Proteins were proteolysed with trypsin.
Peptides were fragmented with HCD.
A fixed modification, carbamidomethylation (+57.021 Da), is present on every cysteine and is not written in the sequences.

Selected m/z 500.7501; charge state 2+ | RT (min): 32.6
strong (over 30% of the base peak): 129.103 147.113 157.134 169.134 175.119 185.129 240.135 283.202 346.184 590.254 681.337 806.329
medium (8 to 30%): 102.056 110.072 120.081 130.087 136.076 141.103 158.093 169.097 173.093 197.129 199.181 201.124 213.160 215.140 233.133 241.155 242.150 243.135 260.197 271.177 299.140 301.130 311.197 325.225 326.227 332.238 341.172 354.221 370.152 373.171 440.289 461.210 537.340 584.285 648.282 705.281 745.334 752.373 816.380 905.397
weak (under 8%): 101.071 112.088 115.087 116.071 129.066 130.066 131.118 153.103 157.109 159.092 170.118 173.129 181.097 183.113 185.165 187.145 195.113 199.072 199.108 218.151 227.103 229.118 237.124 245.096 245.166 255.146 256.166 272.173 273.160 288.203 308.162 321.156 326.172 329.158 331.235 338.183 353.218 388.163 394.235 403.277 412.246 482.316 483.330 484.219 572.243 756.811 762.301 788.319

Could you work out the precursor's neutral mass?
999.486 Da = 2 × (m/z − 1.00728).

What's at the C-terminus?
R (arginine).

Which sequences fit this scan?
ALAPM[Oxidation]YYR [0.99]

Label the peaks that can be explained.
m/z 175.119: y1+
m/z 338.183: y2+
m/z 648.282: y4+
m/z 745.334: y5+
m/z 373.171: y5++
m/z 816.380: y6+
m/z 185.129: b2+
m/z 256.166: b3+
m/z 353.218: b4+
m/z 157.109: y1-H2O+
m/z 158.093: y1-NH3+
m/z 321.156: y2-NH3+
m/z 484.219: y3-NH3+
m/z 584.285: y4-CH4SO+
m/z 681.337: y5-CH4SO+
m/z 341.172: y5-CH4SO++
m/z 752.373: y6-CH4SO+
m/z 157.134: a2+
m/z 325.225: a4+
m/z 112.088: immonium R-NH3
m/z 136.076: immonium Y

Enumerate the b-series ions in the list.
b2, b3 and b4.